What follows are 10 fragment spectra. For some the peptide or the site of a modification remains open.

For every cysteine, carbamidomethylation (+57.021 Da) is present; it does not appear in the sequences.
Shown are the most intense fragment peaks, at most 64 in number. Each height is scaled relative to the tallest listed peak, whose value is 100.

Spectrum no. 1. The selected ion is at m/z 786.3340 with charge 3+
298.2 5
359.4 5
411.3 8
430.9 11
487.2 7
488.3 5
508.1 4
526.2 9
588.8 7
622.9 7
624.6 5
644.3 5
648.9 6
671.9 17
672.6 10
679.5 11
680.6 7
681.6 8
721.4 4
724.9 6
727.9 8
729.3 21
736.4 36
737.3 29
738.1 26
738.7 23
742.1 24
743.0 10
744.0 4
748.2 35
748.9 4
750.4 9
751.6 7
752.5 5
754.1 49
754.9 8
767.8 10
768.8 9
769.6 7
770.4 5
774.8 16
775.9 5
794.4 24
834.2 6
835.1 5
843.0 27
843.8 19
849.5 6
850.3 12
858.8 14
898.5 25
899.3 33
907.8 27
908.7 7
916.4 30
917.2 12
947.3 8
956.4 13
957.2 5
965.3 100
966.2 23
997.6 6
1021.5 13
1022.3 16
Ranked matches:
1. EGELDEDNLS(ph)SDLSEREPSR 0.65
2. EGELDEDNLSS(ph)DLSEREPSR 0.30
The fragments leave the site open.
Fragment matches (best match):
359.4,y3
411.3,b4-H2O
430.9,y7++
487.2,y8++
526.2,b5-H2O
622.9,y11-H3PO4++
644.3,y5
671.9,y11++
679.5,y12-H3PO4++
736.4,y13-H3PO4++
754.1,precursor-H3PO4+++
843.0,y14++
907.8,y15++
916.4,y16-H3PO4++
965.3,y16++
1021.5,y17++

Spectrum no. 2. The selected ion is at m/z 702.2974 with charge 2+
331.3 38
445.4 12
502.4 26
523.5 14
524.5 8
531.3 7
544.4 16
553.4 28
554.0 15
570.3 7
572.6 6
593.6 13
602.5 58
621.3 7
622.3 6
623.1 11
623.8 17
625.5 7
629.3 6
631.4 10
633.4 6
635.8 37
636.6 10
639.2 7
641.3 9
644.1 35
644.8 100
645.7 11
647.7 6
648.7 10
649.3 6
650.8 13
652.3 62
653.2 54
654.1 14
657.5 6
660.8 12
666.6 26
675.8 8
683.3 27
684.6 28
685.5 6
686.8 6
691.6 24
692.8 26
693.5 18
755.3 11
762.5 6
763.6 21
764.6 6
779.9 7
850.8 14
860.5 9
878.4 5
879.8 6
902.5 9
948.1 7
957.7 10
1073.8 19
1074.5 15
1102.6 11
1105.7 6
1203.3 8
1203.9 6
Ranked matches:
1. SITS(ph)GDNFGNPSK 0.65
2. SIT(ph)SGDNFGNPSK 0.35
The fragments leave the site open.
Fragment matches (best match):
331.3,y3
445.4,y4
502.4,y5
553.4,y11-H3PO4++
602.5,y11++
631.4,y6-H2O
641.3,b6
649.3,y6
657.5,b7-H3PO4
693.5,precursor-H2O++
755.3,b7
763.6,y7
764.6,y7 isotope
860.5,y8-H2O
878.4,y8
902.5,b8
1102.6,y10
1105.7,y11-H3PO4

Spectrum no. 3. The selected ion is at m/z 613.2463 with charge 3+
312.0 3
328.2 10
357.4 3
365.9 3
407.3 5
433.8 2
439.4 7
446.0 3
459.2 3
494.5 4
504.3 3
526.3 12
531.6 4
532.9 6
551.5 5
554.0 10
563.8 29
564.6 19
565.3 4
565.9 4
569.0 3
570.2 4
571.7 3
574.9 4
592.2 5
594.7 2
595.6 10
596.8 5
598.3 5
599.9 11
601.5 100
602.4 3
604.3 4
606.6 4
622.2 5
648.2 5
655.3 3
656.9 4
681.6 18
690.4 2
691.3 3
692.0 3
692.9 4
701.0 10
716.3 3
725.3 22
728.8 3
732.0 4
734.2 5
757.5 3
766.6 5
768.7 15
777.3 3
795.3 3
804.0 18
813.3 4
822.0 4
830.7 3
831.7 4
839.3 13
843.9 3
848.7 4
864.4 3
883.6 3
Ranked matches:
1. AAAASSYSDNSGTESS(ph)PR 0.90
2. AAAASSYSDNSGTES(ph)SPR 0.10
The fragments leave the site open.
Fragment matches (best match):
328.2,y5++
459.2,b6
526.3,y4
599.9,y11-H2O++
655.3,y5
804.0,y15-H2O++

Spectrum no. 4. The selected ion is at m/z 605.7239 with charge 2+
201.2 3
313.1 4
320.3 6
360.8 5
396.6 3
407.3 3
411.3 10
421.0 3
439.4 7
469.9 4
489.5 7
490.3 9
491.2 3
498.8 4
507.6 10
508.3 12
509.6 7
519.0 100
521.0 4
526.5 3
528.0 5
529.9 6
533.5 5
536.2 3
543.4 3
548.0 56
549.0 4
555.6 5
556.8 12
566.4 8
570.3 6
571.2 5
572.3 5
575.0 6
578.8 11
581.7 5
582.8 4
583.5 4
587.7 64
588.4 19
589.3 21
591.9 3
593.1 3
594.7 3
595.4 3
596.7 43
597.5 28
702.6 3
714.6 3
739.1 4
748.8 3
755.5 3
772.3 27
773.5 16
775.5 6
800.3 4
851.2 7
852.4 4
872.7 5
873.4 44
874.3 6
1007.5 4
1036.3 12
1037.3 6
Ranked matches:
1. SSYTS(ph)PPS(ph)PK 0.99
Fragment matches:
320.3,b3-H2O
411.3,y3
439.4,b4
490.3,y4-H2O
508.3,y4 or b5-H3PO4
519.0,y8++
556.8,precursor-H3PO4++
588.4,y5-NH3 or b5-H2O
596.7,precursor-H2O++
772.3,y6
773.5,y6 isotope
775.5,y7-H3PO4
800.3,b7
873.4,y7
874.3,y7 isotope
1036.3,y8 or a9

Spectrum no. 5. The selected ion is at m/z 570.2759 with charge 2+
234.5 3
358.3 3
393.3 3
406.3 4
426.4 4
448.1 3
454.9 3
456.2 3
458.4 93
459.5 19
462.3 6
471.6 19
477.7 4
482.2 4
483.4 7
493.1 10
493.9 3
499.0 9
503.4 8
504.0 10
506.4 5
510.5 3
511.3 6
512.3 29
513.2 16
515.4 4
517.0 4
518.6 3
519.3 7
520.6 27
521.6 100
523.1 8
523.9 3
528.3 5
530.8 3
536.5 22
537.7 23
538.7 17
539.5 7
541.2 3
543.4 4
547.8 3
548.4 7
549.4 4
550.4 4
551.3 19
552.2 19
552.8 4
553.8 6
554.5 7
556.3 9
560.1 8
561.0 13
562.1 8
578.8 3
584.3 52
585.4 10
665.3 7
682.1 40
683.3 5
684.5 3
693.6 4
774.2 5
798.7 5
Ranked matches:
1. SSS(ph)NLIPVSR 0.55
2. SS(ph)SNLIPVSR 0.25
3. S(ph)SSNLIPVSR 0.15
The fragments leave the site open.
Fragment matches (best match):
358.3,b4-H3PO4
456.2,b4
458.4,y4
459.5,y4 isotope
521.6,precursor-H3PO4++
551.3,b5-H2O
552.2,b5-NH3
584.3,b6-H3PO4
585.4,b6-H3PO4 isotope
665.3,b6-NH3
682.1,b6
683.3,b6 isotope
684.5,y6

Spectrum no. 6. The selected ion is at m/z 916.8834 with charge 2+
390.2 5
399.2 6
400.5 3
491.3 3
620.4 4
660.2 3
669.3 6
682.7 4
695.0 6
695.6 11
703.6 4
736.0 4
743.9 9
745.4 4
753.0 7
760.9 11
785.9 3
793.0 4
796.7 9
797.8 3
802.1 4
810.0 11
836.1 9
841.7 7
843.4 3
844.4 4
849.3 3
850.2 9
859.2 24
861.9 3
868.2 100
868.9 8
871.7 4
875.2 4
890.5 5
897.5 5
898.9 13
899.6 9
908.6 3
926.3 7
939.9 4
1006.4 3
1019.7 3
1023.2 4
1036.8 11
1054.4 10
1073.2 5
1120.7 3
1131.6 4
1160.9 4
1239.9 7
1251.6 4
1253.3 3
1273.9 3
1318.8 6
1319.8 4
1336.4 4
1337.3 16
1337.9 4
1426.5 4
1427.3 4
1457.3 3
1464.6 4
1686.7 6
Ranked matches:
1. TIDS(ph)PGQEETGM(ox)TGVSK 0.98
Fragment matches:
390.2,y4
491.3,y5
695.6,y7
703.6,y14-H3PO4++
760.9,y15-H3PO4++
796.7,y8
797.8,y8 isotope
810.0,y15++
868.2,precursor-H3PO4++
890.5,b8-H2O
1054.4,y10
1318.8,y13-H2O
1426.5,b13-NH3
1427.3,b13-NH3 isotope
1686.7,b16

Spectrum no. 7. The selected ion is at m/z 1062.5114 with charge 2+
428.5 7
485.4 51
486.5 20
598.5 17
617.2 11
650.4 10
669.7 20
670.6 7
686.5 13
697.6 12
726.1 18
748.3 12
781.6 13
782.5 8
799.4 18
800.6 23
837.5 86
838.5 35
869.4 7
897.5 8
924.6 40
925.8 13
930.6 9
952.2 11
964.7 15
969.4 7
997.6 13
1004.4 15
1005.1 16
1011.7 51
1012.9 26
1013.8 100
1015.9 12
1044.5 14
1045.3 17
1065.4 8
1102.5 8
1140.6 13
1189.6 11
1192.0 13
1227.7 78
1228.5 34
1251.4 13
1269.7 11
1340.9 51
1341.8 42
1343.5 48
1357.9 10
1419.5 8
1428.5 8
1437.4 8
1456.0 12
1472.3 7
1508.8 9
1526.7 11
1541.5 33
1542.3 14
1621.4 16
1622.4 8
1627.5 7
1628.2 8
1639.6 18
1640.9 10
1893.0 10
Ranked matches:
1. S(ph)LSESSIISESSPAALGPVGR 0.50
2. SLS(ph)ESSIISESSPAALGPVGR 0.30
3. SLSES(ph)SIISESSPAALGPVGR 0.10
4. SLSESS(ph)IISESSPAALGPVGR 0.05
The fragments leave the site open.
Fragment matches (best match):
428.5,y4
485.4,y5
486.5,y5 isotope
598.5,y6
686.5,b7-H3PO4
799.4,b8-H3PO4
837.5,y9
838.5,y9 isotope
869.4,a8
897.5,b8
924.6,y10
1011.7,y11
1013.8,precursor-H3PO4++
1102.5,b11-H3PO4
1140.6,y12
1189.6,b12-H3PO4
1227.7,y13
1228.5,y13 isotope
1269.7,b12-H2O
1340.9,y14
1341.8,y14 isotope
1508.8,b15-H2O
1526.7,b15
1893.0,b19

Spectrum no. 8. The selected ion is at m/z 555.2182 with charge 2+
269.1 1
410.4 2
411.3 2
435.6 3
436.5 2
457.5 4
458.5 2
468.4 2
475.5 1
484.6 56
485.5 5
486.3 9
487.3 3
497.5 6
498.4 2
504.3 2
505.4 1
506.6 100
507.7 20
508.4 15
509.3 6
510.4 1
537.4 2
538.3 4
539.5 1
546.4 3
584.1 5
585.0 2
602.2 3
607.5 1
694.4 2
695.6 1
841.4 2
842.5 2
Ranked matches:
1. T(ph)SFSVPS(ph)PK 0.65
2. TS(ph)FSVPS(ph)PK 0.35
The fragments leave the site open.
Fragment matches (best match):
410.4,y4-H3PO4
486.3,b4-NH3
487.3,b4-NH3 isotope
504.3,b5-H3PO4
506.6,precursor-H3PO4++
508.4,y4
546.4,precursor-H2O++
602.2,b5
694.4,y6
695.6,y6 isotope

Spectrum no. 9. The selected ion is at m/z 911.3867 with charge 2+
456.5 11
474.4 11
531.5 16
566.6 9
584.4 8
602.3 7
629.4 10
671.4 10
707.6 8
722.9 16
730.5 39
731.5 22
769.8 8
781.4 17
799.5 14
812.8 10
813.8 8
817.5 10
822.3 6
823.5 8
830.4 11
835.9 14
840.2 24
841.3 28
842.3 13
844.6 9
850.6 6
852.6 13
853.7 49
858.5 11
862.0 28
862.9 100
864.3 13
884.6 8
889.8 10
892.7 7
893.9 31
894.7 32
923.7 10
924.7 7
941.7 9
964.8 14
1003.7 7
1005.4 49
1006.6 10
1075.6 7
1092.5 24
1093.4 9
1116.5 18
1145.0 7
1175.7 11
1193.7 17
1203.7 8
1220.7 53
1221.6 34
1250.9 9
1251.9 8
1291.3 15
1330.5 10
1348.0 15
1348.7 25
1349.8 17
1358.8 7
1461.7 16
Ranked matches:
1. GSSELGASQFQTNS(ph)SNK 0.55
2. GSSELGASQFQTNSS(ph)NK 0.35
The fragments leave the site open.
Fragment matches (best match):
456.5,b5-H2O
474.4,b5
531.5,b6 or y5-H3PO4
584.4,b7-H2O
602.3,b7
629.4,y5
671.4,b8-H2O
730.5,y6
731.5,y6 isotope
799.5,b9-H2O
817.5,b9
858.5,y7
862.9,precursor-H3PO4++
1005.4,y8
1075.6,b11-NH3
1092.5,b11
1093.4,b11 isotope
1116.5,y9-NH3
1175.7,b12-H2O
1193.7,b12 or y11-H3PO4
1203.7,y10-NH3
1220.7,y10
1221.6,y10 isotope
1250.9,y12-H3PO4
1251.9,y12-H3PO4 isotope
1348.7,y12
1349.8,y12 isotope
1461.7,y13

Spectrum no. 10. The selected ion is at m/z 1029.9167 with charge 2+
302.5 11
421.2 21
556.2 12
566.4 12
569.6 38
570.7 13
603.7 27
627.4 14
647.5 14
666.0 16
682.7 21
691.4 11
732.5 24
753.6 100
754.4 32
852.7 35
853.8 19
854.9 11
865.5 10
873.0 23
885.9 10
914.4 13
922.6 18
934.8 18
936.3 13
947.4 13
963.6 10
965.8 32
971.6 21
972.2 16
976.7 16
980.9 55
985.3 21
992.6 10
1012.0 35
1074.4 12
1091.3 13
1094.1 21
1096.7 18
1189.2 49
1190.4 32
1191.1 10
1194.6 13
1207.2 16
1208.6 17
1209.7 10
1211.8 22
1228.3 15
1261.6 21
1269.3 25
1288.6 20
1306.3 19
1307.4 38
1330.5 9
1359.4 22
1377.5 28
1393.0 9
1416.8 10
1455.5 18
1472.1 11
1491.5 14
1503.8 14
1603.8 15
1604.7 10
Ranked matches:
1. DTS(ph)GDYEDMLVALLGHGDA 0.80
2. DT(ph)SGDYEDMLVALLGHGDA 0.15
The fragments leave the site open.
Fragment matches (best match):
556.2,b5
569.6,y6
570.7,y6 isotope
682.7,y7
691.4,a6
753.6,y8
754.4,y8 isotope
852.7,y9
853.8,y9 isotope
865.5,b8-H3PO4
963.6,b8
965.8,y10
980.9,precursor-H3PO4++
1096.7,y11
1208.6,b11-H3PO4
1209.7,b11-H3PO4 isotope
1211.8,y12
1288.6,b11-H2O
1377.5,b12
1393.0,b13-H3PO4
1503.8,y14
1603.8,b14
1604.7,b14 isotope

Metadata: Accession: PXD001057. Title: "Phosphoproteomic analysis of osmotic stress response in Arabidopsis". The biological material was derived from Arabidopsis thaliana. The study identifies Arabidopsis proteins whose phosphorylation changes quickly after hyperosmotic stress (5 min of 0.3 M mannitol). Discovery runs used reciprocal 15N metabolic labeling, each run mixing a treated and a control sample. SCX fractions of the soluble fraction were TiO2-enriched and analysed on an LTQ Orbitrap; targeted SRM validation was done separately. What were the spectra measured on? LTQ Orbitrap. Expect fragment mass errors of up to 0.5 m/z.